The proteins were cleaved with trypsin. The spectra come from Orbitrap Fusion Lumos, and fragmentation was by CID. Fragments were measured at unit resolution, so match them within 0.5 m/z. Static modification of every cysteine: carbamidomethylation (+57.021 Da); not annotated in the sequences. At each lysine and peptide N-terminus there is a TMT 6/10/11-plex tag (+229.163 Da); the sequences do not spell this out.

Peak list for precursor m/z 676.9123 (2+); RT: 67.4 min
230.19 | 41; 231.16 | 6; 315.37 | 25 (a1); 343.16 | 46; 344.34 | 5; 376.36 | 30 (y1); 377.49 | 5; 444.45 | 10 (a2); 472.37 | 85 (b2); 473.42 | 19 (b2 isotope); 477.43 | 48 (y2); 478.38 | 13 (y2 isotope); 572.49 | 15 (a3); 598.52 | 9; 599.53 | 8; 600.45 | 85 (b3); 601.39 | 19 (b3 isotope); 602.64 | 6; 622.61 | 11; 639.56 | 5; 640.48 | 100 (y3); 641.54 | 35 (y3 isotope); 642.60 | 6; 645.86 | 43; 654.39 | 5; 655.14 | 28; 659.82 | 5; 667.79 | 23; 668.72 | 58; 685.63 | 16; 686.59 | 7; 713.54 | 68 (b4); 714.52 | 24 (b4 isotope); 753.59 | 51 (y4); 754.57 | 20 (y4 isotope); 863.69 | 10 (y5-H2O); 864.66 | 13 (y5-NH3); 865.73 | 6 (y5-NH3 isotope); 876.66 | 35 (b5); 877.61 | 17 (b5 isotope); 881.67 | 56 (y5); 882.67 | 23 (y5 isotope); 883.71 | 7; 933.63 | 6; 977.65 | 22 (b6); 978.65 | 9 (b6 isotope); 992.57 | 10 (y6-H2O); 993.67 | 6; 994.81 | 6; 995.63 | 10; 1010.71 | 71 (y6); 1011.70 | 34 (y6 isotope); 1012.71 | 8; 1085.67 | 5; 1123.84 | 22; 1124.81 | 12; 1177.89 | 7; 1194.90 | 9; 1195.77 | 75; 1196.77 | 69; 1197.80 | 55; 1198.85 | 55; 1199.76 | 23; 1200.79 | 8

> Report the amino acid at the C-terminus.
Lysine, i.e. K.

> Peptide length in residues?
7 residues long.

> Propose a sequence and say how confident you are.
IEQIYTK
Conf.: 99%

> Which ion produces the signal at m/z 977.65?
The peak at m/z 977.65 comes from b6, that is, the first 6 residues (IEQIYT), charge 1+.

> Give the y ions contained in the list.
y1, y2, y3, y4, y5 and y6.

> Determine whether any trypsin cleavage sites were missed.
Missed sites: 0.

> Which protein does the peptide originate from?
thioredoxin-dependent peroxiredoxin (Synpcc7942_1806, Q31M83), residues 131 to 137.